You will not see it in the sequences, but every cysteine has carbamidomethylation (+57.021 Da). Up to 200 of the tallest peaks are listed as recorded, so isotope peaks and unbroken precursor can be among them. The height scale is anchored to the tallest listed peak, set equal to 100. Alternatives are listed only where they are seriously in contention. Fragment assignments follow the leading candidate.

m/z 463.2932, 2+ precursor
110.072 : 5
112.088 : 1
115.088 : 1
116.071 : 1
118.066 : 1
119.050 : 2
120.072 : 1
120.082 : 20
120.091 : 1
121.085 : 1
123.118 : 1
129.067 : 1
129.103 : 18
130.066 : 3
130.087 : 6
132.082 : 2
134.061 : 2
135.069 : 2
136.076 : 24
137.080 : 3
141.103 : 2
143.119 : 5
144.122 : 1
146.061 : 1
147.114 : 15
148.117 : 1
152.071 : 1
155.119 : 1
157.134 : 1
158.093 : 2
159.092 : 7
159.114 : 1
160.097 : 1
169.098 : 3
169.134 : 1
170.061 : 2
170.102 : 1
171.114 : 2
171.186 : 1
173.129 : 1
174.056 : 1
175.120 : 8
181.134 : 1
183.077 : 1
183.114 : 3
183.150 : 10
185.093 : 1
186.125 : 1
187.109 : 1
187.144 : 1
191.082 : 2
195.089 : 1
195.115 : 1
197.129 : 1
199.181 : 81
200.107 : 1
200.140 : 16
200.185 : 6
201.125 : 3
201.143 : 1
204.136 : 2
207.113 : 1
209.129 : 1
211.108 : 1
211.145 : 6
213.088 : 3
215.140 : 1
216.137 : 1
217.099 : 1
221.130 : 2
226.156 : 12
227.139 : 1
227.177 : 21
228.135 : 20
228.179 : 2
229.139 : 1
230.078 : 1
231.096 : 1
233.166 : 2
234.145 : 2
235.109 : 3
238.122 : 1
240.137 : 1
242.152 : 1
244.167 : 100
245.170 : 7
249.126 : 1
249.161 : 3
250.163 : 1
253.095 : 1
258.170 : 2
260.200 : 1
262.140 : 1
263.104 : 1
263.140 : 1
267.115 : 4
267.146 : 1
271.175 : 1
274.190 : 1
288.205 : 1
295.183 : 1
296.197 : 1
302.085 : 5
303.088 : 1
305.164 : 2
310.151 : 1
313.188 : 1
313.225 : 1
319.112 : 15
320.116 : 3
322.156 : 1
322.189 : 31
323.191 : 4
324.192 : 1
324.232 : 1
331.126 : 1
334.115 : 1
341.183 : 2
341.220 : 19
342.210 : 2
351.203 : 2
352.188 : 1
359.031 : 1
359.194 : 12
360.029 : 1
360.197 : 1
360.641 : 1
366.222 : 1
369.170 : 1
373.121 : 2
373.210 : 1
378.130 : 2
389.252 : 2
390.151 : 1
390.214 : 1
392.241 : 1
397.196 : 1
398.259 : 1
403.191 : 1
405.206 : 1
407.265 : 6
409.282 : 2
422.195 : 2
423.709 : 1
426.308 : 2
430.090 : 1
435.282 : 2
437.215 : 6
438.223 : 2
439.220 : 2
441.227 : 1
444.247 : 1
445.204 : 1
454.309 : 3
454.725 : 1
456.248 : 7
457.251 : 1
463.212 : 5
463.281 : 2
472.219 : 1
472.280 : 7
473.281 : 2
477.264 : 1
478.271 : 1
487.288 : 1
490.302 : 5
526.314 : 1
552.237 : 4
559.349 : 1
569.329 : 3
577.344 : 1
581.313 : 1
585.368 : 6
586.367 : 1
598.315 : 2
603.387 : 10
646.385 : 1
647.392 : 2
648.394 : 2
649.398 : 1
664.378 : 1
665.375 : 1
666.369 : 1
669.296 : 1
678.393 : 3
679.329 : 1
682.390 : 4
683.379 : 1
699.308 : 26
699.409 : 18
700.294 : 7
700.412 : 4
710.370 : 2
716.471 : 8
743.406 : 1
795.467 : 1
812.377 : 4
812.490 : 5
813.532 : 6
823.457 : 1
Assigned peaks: 129.103: y1-H2O; 130.087: y1-NH3; 147.114: y1; 148.117: y1 13C; 185.093: DP-CO internal; 199.181: a2; 200.140: LN-CO internal; 200.185: a2 13C; 201.143: LN-CO internal 13C; 213.088: DP internal; 226.156: y2-H2O; 227.139: y2-NH3; 227.177: b2; 228.135: LN internal; 228.179: b2 13C; 229.139: LN internal 13C; 244.167: y2; 245.170: y2 13C; 313.225: a3; 341.183: y3-H2O; 341.220: b3; 359.194: y3; 360.197: y3 13C; 426.308: a4; 454.309: b4; 456.248: NILD internal; 457.251: NILD internal 13C; 472.280: y4; 473.281: y4 13C; 585.368: y5; 586.367: y5 13C; 682.390: y6-NH3; 699.409: y6; 700.412: y6 13C; 795.467: y7-NH3; 812.490: y7
Proposed peptides:
* LLNILDPK, near certain
Formula: C43H76N10O12; Precursor mass error: +8.0 ppm; Share of listed intensity explained: 50%; Bonds covered: 7 of 7; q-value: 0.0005; Protein: CTD small phosphatase-like protein 2 (CTDSPL2, Q05D32); Protein positions: 359-366; Organism: Homo sapiens; Observed mass: 924.572 Da

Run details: The sample under study is from Homo sapiens. The peptides come from proteins digested with trypsin. Recorded with HCD fragmentation (instrument: Q Exactive).